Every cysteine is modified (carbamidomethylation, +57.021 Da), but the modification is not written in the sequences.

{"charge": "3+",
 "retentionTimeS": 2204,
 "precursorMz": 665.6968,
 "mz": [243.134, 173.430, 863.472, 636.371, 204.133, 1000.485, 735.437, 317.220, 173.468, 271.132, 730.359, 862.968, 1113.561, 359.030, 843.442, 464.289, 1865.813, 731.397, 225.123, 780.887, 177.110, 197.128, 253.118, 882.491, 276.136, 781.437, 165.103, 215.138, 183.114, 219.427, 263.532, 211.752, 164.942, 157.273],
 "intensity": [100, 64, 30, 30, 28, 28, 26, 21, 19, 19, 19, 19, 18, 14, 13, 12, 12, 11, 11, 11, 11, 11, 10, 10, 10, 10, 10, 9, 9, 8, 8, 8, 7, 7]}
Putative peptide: [Acetyl]-DIYQRPANLFVATFIGK (75%)
Measured neutral mass: 1994.069 Da
Fragment matches: 204.13 y(2); 243.13 a(2); 253.12 b(2)-H2O; 271.13 b(2); 317.22 y(3); 464.29 y(4); 636.37 y(6); 735.44 y(7); 781.44 y(14)++; 862.97 y(15)++; 863.47 y(15)++ iso1; 1000.49 b(8); 1113.56 b(9)

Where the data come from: The sample under study is from Fusobacterium nucleatum subsp. nucleatum ATCC 23726. Sample details: strain: ATCC 23726. Protease: trypsin. Spectra were recorded on Orbitrap Fusion using HCD fragmentation.